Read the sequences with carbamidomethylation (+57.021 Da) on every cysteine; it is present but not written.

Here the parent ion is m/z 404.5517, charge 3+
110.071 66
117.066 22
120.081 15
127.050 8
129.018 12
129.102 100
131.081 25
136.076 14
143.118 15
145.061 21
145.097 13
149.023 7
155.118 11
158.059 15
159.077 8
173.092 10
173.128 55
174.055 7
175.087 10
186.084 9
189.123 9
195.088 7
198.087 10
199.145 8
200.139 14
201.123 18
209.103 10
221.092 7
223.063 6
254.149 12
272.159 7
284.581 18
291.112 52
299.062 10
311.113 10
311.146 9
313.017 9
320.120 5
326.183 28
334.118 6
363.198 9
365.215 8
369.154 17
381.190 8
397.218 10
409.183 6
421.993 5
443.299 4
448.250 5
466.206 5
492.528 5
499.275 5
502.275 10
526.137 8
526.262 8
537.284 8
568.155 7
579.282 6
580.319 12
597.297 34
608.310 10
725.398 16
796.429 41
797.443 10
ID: GSATVAKAEAHGL [high, 99%]
Modifications: none; Calculated monoisotopic mass: 1210.6306 Da; Matched intensity: 33%; Backbone bonds with an ion: 9 of 12; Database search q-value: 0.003; From protein: Ketol-acid reductoisomerase (NADP(+)) (ilvC, Q9HVA2); Residues: 49-61; Protein's organism: Pseudomonas aeruginosa; Precursor neutral mass: 1210.633 Da; Specificity: one end was not made by the enzyme
Matched peaks: 189.123 [y2]; 326.183 [y3]; 397.218 [y4]; 526.262 [y5]; 597.297 [y6]; 725.398 [y7]; 363.198 [y7 2+]; 796.429 [y8]; 448.250 [y9 2+]; 145.061 [b2]; 579.282 [y6-H2O]; 127.050 [b2-H2O]; 198.087 [b3-H2O]; 117.066 [a2]; 254.149 [ATV-H2O internal]; 272.159 [ATV internal]; 409.183 [AEAH internal]; 110.071 [immonium H]

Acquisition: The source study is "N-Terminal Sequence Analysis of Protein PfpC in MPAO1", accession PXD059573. The origin of the sample is Pseudomonas aeruginosa PAO1. A Coomassie-stained gel band of the protein PfpC from Pseudomonas aeruginosa MPAO1 was digested in-gel and analysed by LC-MS/MS. The aim was to map its N-terminal sequence and detect its degradation. Recorded for this sample: strain: MPAO1; extract: in-gel protease digest. Cleavage enzyme: chymotrypsin. Acquisition was done on Q Exactive HF.